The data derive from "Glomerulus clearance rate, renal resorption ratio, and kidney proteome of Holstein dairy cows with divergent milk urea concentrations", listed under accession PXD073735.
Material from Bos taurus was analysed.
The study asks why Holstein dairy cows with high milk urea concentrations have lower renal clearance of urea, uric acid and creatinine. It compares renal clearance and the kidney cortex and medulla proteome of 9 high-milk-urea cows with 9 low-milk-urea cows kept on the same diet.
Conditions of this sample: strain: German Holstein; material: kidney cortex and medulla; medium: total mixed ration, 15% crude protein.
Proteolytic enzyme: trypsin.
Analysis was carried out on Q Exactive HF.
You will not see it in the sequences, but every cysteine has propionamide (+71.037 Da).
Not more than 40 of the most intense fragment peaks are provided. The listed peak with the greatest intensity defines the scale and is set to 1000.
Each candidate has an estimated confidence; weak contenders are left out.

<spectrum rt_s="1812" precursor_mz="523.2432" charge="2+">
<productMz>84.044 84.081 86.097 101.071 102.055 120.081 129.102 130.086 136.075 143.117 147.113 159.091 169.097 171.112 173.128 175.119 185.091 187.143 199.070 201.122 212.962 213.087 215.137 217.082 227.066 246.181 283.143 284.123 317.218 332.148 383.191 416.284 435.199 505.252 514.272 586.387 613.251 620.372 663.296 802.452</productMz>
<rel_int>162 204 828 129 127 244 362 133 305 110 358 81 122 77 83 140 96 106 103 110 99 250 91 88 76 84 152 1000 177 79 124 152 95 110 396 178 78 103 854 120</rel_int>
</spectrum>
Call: DPAVPMGGCK, probability 99%
Share of listed intensity explained: 43% | Protein match: Aldehyde dehydrogenase family 16 member A1 (ALDH16A1, A0AAA9TSB3) | Location: 494-503 | Taxon: Bos taurus | Measured neutral mass: 1044.472 Da
Marked peaks: 147.113 y(1), 435.199 y(4), 663.296 y(6), 332.148 y(6)++, 213.087 b(2), 284.123 b(3), 383.191 b(4), 129.102 y(1)-H2O, 130.086 y(1)-NH3, 185.091 a(2), 84.081 imm(K-NH3)